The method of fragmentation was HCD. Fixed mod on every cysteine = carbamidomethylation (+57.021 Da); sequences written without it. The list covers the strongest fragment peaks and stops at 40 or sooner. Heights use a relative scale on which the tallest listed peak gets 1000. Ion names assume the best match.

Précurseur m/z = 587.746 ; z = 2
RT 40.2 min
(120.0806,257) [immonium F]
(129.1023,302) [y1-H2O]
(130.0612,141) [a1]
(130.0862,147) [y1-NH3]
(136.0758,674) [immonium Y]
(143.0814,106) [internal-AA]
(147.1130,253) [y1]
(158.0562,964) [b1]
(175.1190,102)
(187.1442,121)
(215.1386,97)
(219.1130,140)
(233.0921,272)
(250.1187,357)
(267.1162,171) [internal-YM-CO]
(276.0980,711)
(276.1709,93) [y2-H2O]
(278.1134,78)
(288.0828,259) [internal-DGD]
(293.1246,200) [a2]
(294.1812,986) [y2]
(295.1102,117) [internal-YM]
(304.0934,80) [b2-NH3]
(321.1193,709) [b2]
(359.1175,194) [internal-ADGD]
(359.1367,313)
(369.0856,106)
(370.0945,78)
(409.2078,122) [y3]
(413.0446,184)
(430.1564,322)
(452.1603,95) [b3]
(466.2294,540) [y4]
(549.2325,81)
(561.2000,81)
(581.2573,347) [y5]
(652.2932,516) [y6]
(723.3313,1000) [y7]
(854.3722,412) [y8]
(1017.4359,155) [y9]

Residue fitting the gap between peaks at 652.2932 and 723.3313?
The residue matching the gap of 71.0381 is alanine (A), residue mass 71.0371.

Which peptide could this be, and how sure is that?
[Carbamyl]-NYMAADGDFK
Confidence: 99%

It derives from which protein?
Galectin-1 (LGALS1, P09382), residues 119 to 128.

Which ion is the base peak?
The peak at m/z 723.3313 belongs to y7, i.e. the last 7 residues (AADGDFK), charge 1+.